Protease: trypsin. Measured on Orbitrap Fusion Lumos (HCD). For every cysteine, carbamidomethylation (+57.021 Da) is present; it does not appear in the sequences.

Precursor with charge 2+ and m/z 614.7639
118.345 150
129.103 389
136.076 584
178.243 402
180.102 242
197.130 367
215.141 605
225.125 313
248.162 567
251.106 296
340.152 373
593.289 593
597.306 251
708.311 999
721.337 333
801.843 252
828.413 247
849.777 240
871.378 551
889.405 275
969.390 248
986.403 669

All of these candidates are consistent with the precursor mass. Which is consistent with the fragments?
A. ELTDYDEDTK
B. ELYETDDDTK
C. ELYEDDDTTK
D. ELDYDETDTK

Choice D, ELDYDETDTK. b and y ions matched in the spectrum: 2 for A, 2 for B, 2 for C and 5 for D.

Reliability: 0.99
Fragment assignments:
- 129.103: y1-18
- 136.076: imm(Y)
- 215.141: a2
- 225.125: b2-18
- 248.162: y2
- 340.152: b3-18
- 593.289: y5
- 708.311: y6
- 871.378: y7
- 986.403: y8